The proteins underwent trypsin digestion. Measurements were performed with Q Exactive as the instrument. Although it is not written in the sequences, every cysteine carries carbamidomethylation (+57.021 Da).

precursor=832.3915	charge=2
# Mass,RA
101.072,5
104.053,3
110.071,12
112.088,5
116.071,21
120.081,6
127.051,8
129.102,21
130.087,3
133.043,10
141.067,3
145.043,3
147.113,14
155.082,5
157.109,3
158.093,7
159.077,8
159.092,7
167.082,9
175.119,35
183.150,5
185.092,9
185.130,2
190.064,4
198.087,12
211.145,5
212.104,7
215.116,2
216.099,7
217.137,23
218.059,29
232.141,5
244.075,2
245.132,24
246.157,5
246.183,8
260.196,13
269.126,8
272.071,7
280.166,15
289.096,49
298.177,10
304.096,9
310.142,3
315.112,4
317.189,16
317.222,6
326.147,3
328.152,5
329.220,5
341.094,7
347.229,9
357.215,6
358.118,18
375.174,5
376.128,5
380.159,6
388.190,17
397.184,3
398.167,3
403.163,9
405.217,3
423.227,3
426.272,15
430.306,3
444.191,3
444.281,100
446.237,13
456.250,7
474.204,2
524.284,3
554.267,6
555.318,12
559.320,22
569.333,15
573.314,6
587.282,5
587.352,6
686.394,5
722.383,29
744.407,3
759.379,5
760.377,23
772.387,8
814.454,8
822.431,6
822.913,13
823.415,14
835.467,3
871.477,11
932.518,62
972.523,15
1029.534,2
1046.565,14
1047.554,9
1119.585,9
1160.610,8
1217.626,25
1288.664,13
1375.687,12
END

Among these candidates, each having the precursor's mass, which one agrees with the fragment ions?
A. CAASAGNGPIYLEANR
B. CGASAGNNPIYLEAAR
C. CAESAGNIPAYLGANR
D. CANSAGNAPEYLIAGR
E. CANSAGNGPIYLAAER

Best fit: B

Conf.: 0.99
Ion assignments:
m/z 175.119: y1
m/z 246.157: y2
m/z 317.189: y3
m/z 446.237: y4
m/z 559.320: y5
m/z 722.383: y6
m/z 835.467: y7
m/z 932.518: y8
m/z 1046.565: y9
m/z 1160.610: y10
m/z 1217.626: y11
m/z 1288.664: y12
m/z 1375.687: y13
m/z 218.059: b2
m/z 289.096: b3
m/z 376.128: b4
m/z 157.109: y1-H2O
m/z 158.093: y1-NH3
m/z 1029.534: y9-NH3
m/z 358.118: b4-H2O
m/z 133.043: a1
m/z 190.064: a2
m/z 198.087: int(GAS-H2O)
m/z 216.099: int(GAS)
m/z 326.147: int(NNP)
m/z 112.088: immonium R-NH3